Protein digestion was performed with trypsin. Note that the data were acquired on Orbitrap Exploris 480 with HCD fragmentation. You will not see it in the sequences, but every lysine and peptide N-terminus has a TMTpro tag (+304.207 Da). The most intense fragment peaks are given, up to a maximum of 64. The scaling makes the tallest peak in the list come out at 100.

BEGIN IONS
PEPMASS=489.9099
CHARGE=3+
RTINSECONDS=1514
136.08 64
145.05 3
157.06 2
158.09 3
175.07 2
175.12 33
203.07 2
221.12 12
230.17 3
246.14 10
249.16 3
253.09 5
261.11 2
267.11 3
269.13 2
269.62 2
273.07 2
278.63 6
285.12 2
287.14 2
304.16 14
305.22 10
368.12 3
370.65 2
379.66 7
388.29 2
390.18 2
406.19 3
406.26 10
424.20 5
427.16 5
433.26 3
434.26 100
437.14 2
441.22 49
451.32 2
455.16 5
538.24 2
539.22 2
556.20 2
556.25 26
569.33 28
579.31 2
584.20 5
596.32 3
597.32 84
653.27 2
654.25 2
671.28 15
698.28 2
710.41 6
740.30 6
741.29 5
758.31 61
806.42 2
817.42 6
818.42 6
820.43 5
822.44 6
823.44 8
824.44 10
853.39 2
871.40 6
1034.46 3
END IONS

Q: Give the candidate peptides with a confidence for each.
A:
1. EYISDDHER (near certain)

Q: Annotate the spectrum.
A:
434.26 b(1)
597.32 b(2)
136.08 imm Y
758.31 y(6)
441.22 y(3)
175.12 y(1)
569.33 a(2)
556.25 y(4)
671.28 y(5)
304.16 y(2)
221.12 y(3)(2+)
305.22 whole tag
406.26 a(1)
379.66 y(6)(2+)
871.40 y(7)
740.30 y(6)-H2O
278.63 y(4)(2+)
710.41 b(3)
424.20 y(3)-NH3
253.09 int DH
741.29 y(6)-NH3
455.16 int SDDH
1034.46 y(8)
267.11 int HE
158.09 y(1)-NH3
368.12 int DDH
269.62 y(4)-H2O(2+)
653.27 y(5)-H2O
203.07 int SD
539.22 y(4)-NH3
538.24 y(4)-H2O
175.07 int SD-CO
654.25 y(5)-NH3
287.14 y(2)-NH3
579.31 b(2)-H2O
370.65 y(6)-H2O(2+)
853.39 y(7)-H2O